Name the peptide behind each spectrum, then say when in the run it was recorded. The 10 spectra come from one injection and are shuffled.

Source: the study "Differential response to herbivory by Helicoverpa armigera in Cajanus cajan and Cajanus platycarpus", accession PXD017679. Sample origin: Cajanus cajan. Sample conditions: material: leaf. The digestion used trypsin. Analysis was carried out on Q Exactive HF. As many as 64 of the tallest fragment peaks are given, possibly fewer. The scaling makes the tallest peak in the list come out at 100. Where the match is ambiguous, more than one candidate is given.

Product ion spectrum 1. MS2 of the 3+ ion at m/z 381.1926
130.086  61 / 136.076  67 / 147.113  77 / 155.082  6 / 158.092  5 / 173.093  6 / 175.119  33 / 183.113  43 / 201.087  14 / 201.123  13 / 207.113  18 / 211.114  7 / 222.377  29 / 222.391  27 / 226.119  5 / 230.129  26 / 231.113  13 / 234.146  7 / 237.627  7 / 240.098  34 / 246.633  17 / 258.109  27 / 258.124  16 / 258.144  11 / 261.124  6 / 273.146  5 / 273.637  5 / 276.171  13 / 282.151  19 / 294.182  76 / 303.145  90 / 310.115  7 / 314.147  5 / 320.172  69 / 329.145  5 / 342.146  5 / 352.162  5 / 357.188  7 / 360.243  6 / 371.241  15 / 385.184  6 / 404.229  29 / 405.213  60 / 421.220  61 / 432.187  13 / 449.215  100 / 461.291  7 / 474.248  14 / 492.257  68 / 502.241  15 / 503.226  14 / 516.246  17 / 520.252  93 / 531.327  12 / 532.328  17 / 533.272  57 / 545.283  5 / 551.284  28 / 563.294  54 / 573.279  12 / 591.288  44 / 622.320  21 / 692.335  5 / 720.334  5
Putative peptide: YREAAEQFK (0.99)
Peak labels: {"y1-NH3": 130.086, "imm. Y": 136.076, "y1": 147.113, "internal EA-CO": 173.093, "internal EA": 201.087, "internal EQ-H2O": 240.098, "internal EQ": 258.109, "y2-H2O": 276.171, "y2": 294.182, "b2-NH3": 303.145, "b2": 320.172, "internal AEQ": 329.145, "internal REA": 357.188, "y3-H2O": 404.229, "y3-NH3": 405.213, "a3": 421.220, "b3-NH3": 432.187, "b3": 449.215, "a4": 492.257, "b4-H2O": 502.241, "b4-NH3": 503.226, "b4": 520.252, "y4-H2O": 533.272, "y4": 551.284, "a5": 563.294, "b5-H2O": 573.279, "b5": 591.288, "y5": 622.320, "a6": 692.335, "b6": 720.334}
RT (min): 27.8

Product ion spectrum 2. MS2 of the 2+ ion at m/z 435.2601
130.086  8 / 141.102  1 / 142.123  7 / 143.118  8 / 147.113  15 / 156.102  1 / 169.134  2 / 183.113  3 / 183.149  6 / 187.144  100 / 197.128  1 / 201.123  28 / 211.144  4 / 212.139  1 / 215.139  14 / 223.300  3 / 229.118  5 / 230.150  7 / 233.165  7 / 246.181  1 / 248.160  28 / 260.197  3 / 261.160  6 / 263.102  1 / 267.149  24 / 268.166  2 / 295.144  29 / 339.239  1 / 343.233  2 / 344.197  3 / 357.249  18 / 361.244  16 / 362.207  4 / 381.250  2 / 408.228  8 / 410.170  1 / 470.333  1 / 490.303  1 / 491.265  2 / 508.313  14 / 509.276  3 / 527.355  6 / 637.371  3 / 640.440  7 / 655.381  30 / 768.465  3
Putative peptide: TLFFLTK (0.90) or TIFFLTK (0.05)
Peak labels for the leading candidate: {"y1-NH3": 130.086, "y1": 147.113, "a2": 187.144, "b2-H2O": 197.128, "b2": 215.139, "y2-H2O": 230.150, "internal LF-CO": 233.165, "y2": 248.160, "internal LF": 261.160, "internal FF-CO": 267.149, "internal FF": 295.144, "y3-H2O": 343.233, "b3-H2O": 344.197, "y3": 361.244, "b3": 362.207, "internal LFF": 408.228, "y4-H2O": 490.303, "b4-H2O": 491.265, "y4": 508.313, "b4": 509.276, "y5-H2O": 637.371, "y5": 655.381, "y6": 768.465}
RT (min): 83.5

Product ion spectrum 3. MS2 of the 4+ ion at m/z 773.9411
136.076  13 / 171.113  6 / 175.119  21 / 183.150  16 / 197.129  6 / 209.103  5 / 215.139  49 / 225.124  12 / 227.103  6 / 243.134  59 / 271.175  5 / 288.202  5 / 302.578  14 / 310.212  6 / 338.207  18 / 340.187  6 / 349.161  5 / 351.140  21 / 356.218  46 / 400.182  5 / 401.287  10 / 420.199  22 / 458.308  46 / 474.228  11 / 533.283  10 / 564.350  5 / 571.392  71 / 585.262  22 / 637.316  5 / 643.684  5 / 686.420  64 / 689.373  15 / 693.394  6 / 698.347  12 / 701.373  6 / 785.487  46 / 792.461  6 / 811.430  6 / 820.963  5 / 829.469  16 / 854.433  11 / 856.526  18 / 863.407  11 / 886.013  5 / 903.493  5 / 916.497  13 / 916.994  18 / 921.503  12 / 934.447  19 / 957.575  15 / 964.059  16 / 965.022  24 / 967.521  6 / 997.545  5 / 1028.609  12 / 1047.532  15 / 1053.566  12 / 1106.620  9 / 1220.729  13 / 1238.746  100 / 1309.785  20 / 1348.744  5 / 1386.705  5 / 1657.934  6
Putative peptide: EIILPTNSGQIGVLPNHAPIATAVDIGILR (0.99)
Peak labels: {"internal IG": 171.113, "y1": 175.119, "internal HA": 209.103, "a2": 215.139, "b2-H2O": 225.124, "b2": 243.134, "y2-NH3": 271.175, "y2": 288.202, "internal VLP": 310.212, "b3-H2O": 338.207, "internal PNH": 349.161, "b3": 356.218, "internal PTNS": 400.182, "y3": 401.287, "internal PNHA": 420.199, "y4": 458.308, "y5": 571.392, "internal PTNSGQ": 585.262, "y6": 686.420, "y7": 785.487, "y16-NH3^2": 820.963, "y16^2": 829.469, "y8": 856.526, "y17^2": 886.013, "y9": 957.575, "y19^2": 964.059, "b19-H2O^2": 967.521, "y10": 1028.609, "b10": 1053.566, "y12-H2O": 1220.729, "y12": 1238.746, "y13": 1309.785, "y16": 1657.934}
RT (min): 109.2

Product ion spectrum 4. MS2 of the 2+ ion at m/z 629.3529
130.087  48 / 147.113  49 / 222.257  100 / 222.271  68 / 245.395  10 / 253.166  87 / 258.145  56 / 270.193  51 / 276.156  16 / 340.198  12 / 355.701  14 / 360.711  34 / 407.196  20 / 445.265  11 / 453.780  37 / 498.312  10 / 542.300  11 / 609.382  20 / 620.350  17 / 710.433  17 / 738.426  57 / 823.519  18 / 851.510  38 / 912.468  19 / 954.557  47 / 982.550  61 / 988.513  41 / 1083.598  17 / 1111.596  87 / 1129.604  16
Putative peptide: IRPNKELMEK (0.99)
Peak labels: {"y1-NH3": 130.087, "y1": 147.113, "b2-NH3": 253.166, "y2-H2O": 258.145, "b2": 270.193, "y2": 276.156, "internal PNK": 340.198, "b6-H2O^2": 360.711, "y3": 407.196, "b5": 609.382, "p-H2O^2": 620.350, "a6": 710.433, "b6": 738.426, "a7": 823.519, "b7": 851.510, "a8": 954.557, "b8": 982.550, "y8": 988.513, "a9": 1083.598, "b9": 1111.596}
RT (min): 27.9

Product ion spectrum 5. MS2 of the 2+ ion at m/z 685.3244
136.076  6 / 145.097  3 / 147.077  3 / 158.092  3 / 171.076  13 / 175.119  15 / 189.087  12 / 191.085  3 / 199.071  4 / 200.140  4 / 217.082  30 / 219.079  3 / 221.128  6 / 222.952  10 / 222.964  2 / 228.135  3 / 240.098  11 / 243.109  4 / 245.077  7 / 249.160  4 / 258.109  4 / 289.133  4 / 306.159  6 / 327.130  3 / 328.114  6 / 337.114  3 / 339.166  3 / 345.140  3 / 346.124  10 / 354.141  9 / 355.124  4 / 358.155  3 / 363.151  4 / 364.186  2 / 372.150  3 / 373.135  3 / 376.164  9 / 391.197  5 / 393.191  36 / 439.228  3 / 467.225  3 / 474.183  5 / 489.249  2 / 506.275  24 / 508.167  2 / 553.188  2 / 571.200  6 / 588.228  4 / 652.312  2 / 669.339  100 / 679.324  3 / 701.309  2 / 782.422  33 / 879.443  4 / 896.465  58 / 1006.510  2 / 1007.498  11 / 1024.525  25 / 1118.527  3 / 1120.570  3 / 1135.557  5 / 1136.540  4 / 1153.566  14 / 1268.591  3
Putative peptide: TDEQNIYISMR (0.99)
Peak labels: {"imm. Y": 136.076, "y1-NH3": 158.092, "y1": 175.119, "a2": 189.087, "internal SM-CO": 191.085, "b2-H2O": 199.071, "internal NI-CO": 200.140, "b2": 217.082, "internal SM": 219.079, "internal NI": 228.135, "internal EQ-H2O": 240.098, "internal QN": 243.109, "internal DE": 245.077, "internal EQ": 258.109, "y2-NH3": 289.133, "y2": 306.159, "b3-H2O": 328.114, "b3": 346.124, "internal EQN-H2O": 354.141, "internal DEQ-H2O": 355.124, "internal YIS": 364.186, "internal EQN": 372.150, "internal DEQ": 373.135, "y3-NH3": 376.164, "internal NIY": 391.197, "y3": 393.191, "b4": 474.183, "y4-NH3": 489.249, "y4": 506.275, "b5-NH3": 571.200, "b5": 588.228, "y5-NH3": 652.312, "y5": 669.339, "b6": 701.309, "y6": 782.422, "y7-NH3": 879.443, "y7": 896.465, "y8-H2O": 1006.510, "y8-NH3": 1007.498, "y8": 1024.525, "y9-H2O": 1135.557, "y9-NH3": 1136.540, "y9": 1153.566, "y10": 1268.591}
RT (min): 59.1

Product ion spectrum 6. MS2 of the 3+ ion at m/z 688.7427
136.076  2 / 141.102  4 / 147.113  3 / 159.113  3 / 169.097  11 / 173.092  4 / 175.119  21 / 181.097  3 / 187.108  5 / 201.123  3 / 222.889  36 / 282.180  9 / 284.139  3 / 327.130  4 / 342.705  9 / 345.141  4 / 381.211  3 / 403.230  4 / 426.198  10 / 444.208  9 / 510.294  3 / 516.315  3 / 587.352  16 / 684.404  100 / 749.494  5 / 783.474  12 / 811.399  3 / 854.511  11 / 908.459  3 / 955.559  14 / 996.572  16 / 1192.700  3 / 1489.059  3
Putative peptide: GDATVLKPTLLTAVPAILDR (0.99)
Peak labels: {"internal PA-CO": 141.102, "internal PA": 169.097, "internal AT": 173.092, "y1": 175.119, "internal TV": 201.123, "internal PAI": 282.180, "b4-H2O": 327.130, "y6^2": 342.705, "b4": 345.141, "y3": 403.230, "b5-H2O": 426.198, "b5": 444.208, "internal PAILD": 510.294, "y4": 516.315, "y5": 587.352, "y6": 684.404, "y7": 783.474, "y8": 854.511, "y9": 955.559, "b10": 996.572, "b12-H2O": 1192.700}
RT (min): 104.6

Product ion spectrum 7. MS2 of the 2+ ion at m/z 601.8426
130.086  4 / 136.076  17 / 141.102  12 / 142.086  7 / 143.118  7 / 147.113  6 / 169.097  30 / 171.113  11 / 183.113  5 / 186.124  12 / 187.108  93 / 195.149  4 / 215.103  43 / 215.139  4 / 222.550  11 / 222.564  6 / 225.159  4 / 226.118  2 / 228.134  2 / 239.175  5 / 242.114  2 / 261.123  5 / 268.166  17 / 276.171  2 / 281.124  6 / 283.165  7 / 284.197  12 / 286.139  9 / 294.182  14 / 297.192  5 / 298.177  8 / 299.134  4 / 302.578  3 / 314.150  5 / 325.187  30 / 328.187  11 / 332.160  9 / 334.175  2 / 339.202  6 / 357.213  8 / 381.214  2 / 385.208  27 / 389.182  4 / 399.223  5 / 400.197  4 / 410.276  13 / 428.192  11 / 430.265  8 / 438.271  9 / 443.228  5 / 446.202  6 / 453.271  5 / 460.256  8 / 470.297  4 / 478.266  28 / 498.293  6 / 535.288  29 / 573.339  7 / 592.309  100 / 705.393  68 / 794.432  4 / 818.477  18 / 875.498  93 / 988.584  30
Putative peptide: DVIGLLGGPSFK (0.99)
Peak labels: {"y1-NH3": 130.086, "internal IG-CO": 143.118, "y1": 147.113, "internal IG": 171.113, "a2": 187.108, "b2": 215.103, "internal LGG": 228.134, "internal GPS": 242.114, "y2-H2O": 276.171, "internal IGL": 284.197, "y2": 294.182, "internal GGPS": 299.134, "internal PSF-H2O": 314.150, "internal LGGP": 325.187, "b3": 328.187, "internal PSF": 332.160, "a4": 357.213, "y3": 381.214, "b4": 385.208, "internal GPSF": 389.182, "y4-H2O": 460.256, "a5": 470.297, "y4": 478.266, "b5": 498.293, "y5": 535.288, "y6": 592.309, "y7": 705.393, "y8": 818.477, "y9": 875.498, "y10": 988.584}
RT (min): 91.8

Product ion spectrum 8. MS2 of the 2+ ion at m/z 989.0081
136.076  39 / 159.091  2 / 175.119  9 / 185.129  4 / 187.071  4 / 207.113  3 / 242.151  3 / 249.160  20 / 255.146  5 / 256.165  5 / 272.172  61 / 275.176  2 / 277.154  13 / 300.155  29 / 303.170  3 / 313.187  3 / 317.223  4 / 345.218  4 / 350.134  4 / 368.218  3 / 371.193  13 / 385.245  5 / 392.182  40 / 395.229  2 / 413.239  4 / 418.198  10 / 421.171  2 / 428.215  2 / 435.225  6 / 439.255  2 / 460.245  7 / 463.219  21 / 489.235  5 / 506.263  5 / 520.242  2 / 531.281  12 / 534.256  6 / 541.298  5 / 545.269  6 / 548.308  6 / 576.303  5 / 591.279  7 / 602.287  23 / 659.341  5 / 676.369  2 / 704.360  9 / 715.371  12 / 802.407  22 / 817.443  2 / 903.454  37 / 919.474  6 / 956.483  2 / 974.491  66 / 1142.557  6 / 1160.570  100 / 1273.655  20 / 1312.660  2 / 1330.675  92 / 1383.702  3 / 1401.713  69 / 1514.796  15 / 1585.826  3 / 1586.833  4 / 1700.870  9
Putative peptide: YLDALAGLWATSLGGSEPR (0.99)
Peak labels: {"imm. Y": 136.076, "imm. W": 159.091, "y1": 175.119, "internal AL": 185.129, "internal DA": 187.071, "internal LAG": 242.151, "a2": 249.160, "y2-NH3": 255.146, "internal ALA": 256.165, "y2": 272.172, "b2": 277.154, "internal LDA": 300.155, "internal ALAG": 313.187, "internal DALA": 371.193, "b3": 392.182, "internal LDAL": 413.239, "a4": 435.225, "b4": 463.219, "y5": 545.269, "a5": 548.308, "b5": 576.303, "y6": 602.287, "a7": 676.369, "b7": 704.360, "y7": 715.371, "y8": 802.407, "b8": 817.443, "y9": 903.454, "y10-H2O": 956.483, "y10": 974.491, "y11-H2O": 1142.557, "y11": 1160.570, "y12": 1273.655, "y13-H2O": 1312.660, "y13": 1330.675, "y14-H2O": 1383.702, "y14": 1401.713, "y15": 1514.796, "y16": 1585.826, "y16 13C": 1586.833, "y17": 1700.870}
RT (min): 112.0

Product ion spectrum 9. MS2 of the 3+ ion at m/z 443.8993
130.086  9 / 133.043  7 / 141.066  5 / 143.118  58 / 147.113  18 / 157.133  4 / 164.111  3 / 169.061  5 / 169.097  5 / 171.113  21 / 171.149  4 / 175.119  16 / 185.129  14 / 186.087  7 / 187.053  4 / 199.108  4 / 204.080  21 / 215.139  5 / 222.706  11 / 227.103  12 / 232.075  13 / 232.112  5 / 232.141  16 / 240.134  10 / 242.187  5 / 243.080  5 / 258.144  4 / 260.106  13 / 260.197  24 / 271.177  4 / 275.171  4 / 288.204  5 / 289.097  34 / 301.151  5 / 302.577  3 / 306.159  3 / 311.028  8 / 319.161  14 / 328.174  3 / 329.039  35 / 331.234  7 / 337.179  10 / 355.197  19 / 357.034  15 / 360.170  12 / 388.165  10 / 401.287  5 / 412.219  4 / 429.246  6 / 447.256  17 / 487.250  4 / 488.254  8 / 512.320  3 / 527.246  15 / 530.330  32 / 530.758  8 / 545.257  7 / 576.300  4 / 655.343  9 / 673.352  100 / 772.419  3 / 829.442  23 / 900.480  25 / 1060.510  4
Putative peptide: AVVC(+57.02)AGVPEKGDK (0.99)
Peak labels: {"y1-NH3": 130.086, "imm. C(cam)": 133.043, "a2": 143.118, "y1": 147.113, "b2": 171.113, "internal PE-CO": 199.108, "internal C(+57.02)A-CO": 204.080, "internal PE": 227.103, "internal C(+57.02)A": 232.075, "internal VC(+57.02)-CO": 232.112, "internal EK-H2O": 240.134, "a3": 242.187, "internal EK": 258.144, "internal VC(+57.02)": 260.106, "internal C(+57.02)AG": 289.097, "y3-H2O": 301.151, "y3": 319.161, "y6-H2O^2": 328.174, "y6^2": 337.179, "internal PEK": 355.197, "internal VC(+57.02)AG": 388.165, "internal PEKG": 412.219, "y4-H2O": 429.246, "y4": 447.256, "internal PEKGD": 527.246, "y10^2": 530.758, "y5": 576.300, "y6-H2O": 655.343, "y6": 673.352, "y7": 772.419, "y8": 829.442, "y9": 900.480, "y10": 1060.510}
RT (min): 31.1

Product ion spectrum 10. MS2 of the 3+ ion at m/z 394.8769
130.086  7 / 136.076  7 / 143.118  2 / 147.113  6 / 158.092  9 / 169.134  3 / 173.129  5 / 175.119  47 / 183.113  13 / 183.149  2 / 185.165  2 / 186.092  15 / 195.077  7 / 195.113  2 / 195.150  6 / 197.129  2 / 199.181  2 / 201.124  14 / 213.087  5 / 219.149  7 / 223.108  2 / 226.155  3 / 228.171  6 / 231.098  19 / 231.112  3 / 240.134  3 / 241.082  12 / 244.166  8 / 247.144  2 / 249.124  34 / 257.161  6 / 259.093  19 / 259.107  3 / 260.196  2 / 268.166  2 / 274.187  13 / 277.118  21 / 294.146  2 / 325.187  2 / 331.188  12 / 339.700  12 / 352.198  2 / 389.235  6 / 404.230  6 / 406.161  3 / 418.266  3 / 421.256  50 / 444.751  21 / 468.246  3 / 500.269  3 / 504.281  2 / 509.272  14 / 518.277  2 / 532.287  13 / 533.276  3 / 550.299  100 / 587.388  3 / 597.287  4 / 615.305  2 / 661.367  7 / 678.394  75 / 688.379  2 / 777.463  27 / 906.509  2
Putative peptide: FEEVKEFVR (0.99)
Peak labels: {"y1-NH3": 158.092, "y1": 175.119, "internal FV-CO": 219.149, "internal VK": 228.171, "internal EE-CO": 231.098, "internal EE-H2O": 241.082, "internal FV": 247.144, "a2": 249.124, "y2-NH3": 257.161, "internal EE": 259.093, "b2-H2O": 259.107, "y2": 274.187, "b2": 277.118, "y5-NH3^2": 331.188, "y5^2": 339.700, "y6^2": 389.235, "y3-NH3": 404.230, "b3": 406.161, "y3": 421.256, "y7-H2O^2": 444.751, "internal VKEF": 504.281, "y8-H2O^2": 509.272, "y8^2": 518.277, "y4-H2O": 532.287, "y4-NH3": 533.276, "y4": 550.299, "y5-NH3": 661.367, "y5": 678.394, "y6": 777.463, "y7": 906.509}
RT (min): 51.9